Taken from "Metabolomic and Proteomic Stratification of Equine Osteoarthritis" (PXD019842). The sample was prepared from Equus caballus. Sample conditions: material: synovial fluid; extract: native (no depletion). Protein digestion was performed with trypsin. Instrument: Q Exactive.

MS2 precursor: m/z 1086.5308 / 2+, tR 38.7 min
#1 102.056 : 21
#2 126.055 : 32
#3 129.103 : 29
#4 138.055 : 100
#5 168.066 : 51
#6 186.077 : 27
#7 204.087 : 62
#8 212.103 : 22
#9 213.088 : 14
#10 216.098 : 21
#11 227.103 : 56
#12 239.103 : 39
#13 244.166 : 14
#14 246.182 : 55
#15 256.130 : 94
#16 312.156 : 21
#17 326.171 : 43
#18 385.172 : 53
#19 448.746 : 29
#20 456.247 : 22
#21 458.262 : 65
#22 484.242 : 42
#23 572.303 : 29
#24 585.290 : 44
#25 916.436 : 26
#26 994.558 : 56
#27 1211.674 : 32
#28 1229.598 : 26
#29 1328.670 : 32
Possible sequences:
1. (+57.02)-TPEVTC(+57.02)VVVDVSQENPDVK (0.75)
2. other (0.25)
Assignments:
ion	m/z
imm(E)	102.056
y_1-H2O	129.103
internal NP	212.103
internal PD	213.088
internal SQ	216.098
internal PE	227.103
y_2	246.182
b_2	256.130
internal PDV	312.156
internal PEV	326.171
b_3	385.172
a_4	456.247
y_4	458.262
b_4	484.242
y_5	572.303
b_5	585.290
y_8	916.436
y_11	1229.598
y_12	1328.670